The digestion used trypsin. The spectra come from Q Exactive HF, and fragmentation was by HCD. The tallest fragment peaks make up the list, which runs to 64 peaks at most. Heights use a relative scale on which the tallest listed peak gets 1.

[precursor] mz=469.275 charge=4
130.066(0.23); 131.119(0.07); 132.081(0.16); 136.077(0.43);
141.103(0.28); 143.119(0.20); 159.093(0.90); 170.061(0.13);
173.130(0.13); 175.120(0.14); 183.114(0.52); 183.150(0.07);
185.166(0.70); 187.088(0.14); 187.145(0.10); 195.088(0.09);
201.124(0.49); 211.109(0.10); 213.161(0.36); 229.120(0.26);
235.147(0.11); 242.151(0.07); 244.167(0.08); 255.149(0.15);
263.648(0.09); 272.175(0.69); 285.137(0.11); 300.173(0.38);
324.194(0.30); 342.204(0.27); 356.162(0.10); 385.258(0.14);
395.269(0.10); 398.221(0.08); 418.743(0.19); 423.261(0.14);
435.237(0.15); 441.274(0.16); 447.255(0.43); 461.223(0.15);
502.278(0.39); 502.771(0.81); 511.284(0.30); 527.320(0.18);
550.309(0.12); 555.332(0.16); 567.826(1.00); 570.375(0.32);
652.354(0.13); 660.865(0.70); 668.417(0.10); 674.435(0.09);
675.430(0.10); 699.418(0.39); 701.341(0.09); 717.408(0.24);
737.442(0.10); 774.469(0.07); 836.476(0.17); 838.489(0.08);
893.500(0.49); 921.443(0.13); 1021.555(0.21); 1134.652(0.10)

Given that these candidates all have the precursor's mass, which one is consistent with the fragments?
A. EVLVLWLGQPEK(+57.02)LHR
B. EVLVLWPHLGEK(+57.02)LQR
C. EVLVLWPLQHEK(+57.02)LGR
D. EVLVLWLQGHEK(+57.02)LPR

Answer D: EVLVLWLQGHEK(+57.02)LPR.

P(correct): 0.90
Explained peaks:
175.120 → y_1
272.175 → y_2
385.258 → y_3
570.375 → y_4
699.418 → y_5
836.476 → y_6
418.743 → y_6^2+
893.500 → y_7
447.255 → y_7^2+
1021.555 → y_8
511.284 → y_8^2+
1134.652 → y_9
567.826 → y_9^2+
660.865 → y_10^2+
717.408 → y_11^2+
229.120 → b_2
342.204 → b_3
441.274 → b_4
255.149 → y_2-NH3
502.278 → y_8-H2O^2+
502.771 → y_8-NH3^2+
652.354 → y_10-NH3^2+
211.109 → b_2-H2O
324.194 → b_3-H2O
423.261 → b_4-H2O
201.124 → a_2
185.166 → VL-CO internal
195.088 → GH internal
213.161 → VL internal
242.151 → LQ internal
300.173 → LW internal
159.093 → immonium W